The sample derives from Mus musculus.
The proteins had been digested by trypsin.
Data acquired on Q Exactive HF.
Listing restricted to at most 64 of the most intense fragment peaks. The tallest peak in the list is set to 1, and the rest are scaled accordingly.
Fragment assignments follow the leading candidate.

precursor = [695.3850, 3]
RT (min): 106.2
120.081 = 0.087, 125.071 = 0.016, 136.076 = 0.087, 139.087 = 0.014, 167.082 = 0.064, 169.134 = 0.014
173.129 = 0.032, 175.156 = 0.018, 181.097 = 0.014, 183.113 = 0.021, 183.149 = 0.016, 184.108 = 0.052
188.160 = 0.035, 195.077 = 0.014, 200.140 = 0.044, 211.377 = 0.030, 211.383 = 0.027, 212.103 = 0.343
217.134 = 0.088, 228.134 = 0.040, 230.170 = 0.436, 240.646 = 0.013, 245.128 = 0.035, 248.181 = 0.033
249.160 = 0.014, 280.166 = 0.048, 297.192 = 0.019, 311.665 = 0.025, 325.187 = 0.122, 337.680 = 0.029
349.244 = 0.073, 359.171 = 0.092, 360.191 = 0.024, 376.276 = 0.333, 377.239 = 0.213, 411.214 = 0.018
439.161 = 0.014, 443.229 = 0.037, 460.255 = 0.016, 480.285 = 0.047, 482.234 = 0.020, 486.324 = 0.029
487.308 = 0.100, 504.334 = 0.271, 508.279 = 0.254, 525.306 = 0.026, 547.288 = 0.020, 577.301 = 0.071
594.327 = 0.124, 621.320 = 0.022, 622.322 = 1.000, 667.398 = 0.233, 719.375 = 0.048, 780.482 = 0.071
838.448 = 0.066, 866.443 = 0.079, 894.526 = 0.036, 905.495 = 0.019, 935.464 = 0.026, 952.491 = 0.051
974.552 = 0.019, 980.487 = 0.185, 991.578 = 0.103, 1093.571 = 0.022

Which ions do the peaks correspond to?
| m/z | ion |
|---|---|
| 376.276 | y1 +K(+229.16) |
| 504.334 | y2 +Q |
| 667.398 | y3 +Y |
| 780.482 | y4 +L |
| 894.526 | y5 +N |
| 991.578 | y6 +P |
| 377.239 | b1 +(+229.16)-F |
| 508.279 | b2 +M |
| 622.322 | b3 +N |
| 719.375 | b4 +P |
| 866.443 | b5 +F |
| 980.487 | b6 +N |
| 1093.571 | b7 +L |
| 486.324 | y2-H2O |
| 487.308 | y2-NH3 |
| 974.552 | y6-NH3 |
| 349.244 | a1 |
| 480.285 | a2 |
| 594.327 | a3 |
| 838.448 | a5 |
| 952.491 | a6 |
| 184.108 | int NP-CO |
| 200.140 | int NL-CO |
| 212.103 | int NP |
| 217.134 | int PF-CO |
| 228.134 | int NL |
| 245.128 | int PF |
| 325.187 | int NLP |
| 359.171 | int NPF |
| 120.081 | immonium F |
| 136.076 | immonium Y |
| 230.170 | cleaved tag |

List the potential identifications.
(+229.16)-FMNPFNLPNLYQK(+229.16) (confidence 0.99)